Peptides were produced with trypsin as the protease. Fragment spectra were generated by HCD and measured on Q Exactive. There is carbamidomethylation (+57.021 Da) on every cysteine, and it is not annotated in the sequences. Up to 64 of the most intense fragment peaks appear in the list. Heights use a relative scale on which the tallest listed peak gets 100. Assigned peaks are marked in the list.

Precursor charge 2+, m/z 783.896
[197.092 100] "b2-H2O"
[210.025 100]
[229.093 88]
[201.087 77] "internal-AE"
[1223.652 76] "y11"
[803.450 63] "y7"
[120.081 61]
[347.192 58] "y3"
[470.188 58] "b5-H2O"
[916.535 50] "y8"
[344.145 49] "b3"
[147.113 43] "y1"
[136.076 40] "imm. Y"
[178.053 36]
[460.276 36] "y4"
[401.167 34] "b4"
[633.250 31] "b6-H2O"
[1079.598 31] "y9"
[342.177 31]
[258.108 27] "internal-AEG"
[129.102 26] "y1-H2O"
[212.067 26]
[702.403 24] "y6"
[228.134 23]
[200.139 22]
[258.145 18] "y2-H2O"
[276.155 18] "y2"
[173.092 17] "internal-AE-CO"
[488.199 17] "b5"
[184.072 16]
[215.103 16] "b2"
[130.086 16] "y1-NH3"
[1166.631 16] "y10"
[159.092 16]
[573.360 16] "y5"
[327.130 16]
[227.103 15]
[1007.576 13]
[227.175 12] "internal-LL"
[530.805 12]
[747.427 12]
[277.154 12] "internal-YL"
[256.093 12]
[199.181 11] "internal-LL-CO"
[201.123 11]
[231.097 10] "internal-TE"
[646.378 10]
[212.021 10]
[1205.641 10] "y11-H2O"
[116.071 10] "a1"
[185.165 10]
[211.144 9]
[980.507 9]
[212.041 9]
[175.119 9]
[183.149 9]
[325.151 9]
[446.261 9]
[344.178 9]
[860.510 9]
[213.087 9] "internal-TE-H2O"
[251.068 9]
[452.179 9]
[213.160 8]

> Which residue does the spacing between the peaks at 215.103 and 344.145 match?
A difference of 129.042 is observed; it matches glutamate (E), residue mass 129.043.

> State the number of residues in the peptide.
14 amino acid residues.

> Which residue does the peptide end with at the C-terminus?
Lysine (K).

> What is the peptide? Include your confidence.
  [Acetyl]-TAEGSYLTELLAEK (prob. 0.99)
Looks chimeric with: NNISEFLTSIDLAK [z=2] - b2 229.09, b3 342.18, y4 446.26, y6 646.38, y7 747.43, y8 860.51, y9 1007.58